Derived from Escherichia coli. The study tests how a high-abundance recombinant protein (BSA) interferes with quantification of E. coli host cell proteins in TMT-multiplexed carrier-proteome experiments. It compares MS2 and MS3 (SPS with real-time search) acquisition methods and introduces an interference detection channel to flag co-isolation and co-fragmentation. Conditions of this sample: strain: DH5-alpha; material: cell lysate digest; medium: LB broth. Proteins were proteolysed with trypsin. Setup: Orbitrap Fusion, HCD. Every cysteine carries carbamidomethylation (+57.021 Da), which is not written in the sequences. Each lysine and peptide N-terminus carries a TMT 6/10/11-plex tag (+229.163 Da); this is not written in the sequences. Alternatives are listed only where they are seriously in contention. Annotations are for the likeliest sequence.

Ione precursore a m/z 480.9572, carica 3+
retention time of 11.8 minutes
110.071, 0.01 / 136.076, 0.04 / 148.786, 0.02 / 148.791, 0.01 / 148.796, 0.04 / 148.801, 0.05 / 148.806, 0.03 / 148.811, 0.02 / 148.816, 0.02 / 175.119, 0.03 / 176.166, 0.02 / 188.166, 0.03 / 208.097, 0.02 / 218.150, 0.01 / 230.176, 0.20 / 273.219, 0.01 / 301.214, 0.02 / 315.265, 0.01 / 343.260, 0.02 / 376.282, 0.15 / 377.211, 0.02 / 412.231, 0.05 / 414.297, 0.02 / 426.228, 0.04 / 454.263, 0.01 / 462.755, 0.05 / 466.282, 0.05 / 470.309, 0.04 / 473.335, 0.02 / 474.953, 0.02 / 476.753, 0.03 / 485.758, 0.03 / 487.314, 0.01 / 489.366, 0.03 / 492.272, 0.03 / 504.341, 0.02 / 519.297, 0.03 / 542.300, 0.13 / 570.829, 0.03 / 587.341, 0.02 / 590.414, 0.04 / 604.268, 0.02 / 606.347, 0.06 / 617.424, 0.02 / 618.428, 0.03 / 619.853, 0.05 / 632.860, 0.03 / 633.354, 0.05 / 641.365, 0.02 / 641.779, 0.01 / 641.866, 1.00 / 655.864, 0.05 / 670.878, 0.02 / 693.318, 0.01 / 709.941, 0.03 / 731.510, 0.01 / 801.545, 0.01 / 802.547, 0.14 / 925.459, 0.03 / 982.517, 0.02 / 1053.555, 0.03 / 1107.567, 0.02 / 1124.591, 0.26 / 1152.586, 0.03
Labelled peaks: 376.282 = y1, 489.366 = y2, 590.414 = y3, 570.829 = y8^2, 301.214 = b1, 587.341 = b4, 273.219 = a1, 474.953 = p-H2O^3
Suggested sequence: ASAQLETIK + a sodium ion in place of a proton (+21.982 Da) (site open) (prob. 0.40); alternatively anything else (prob. 0.60)
Observed mass: 1439.850 Da